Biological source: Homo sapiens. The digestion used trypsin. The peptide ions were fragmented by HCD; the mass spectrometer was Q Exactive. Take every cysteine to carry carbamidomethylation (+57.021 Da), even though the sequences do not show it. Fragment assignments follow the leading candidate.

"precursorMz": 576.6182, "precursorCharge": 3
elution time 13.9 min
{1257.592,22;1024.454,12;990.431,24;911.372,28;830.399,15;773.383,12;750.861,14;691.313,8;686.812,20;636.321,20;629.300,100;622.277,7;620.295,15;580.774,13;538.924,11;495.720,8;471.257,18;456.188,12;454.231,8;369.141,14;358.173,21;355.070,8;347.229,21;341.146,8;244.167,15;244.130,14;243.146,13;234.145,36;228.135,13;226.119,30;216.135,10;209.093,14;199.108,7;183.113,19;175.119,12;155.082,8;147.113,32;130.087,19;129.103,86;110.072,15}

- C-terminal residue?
  Lysine, written K.

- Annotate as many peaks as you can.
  [(147.113, "y1 +K"), (234.145, "y2 +S"), (347.229, "y3 +I"), (636.321, "y6 +SSD"), (773.383, "y7 +H"), (830.399, "y8 +G"), (990.431, "y9 +C"), (495.720, "y9 2+"), (580.774, "y11 2+ +GL"), (1257.592, "y12 +P"), (629.300, "y12 2+"), (686.812, "y13 2+ +D"), (750.861, "y14 2+ +K"), (538.924, "y15 3+ +N"), (228.135, "b2 +IN"), (471.257, "b4 +KD"), (691.313, "b13 2+"), (129.103, "y1-H2O"), (130.087, "y1-NH3"), (216.135, "y2-H2O"), (620.295, "y12-H2O 2+"), (454.231, "b4-NH3"), (155.082, "int. PG"), (243.146, "int. NK"), (244.130, "int. KD"), (358.173, "int. NKD"), (622.277, "int. PGLCGH"), (110.072, "immonium H")]

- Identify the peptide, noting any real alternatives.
  INKDPGLCGHSSDISK
Probability correct: 0.99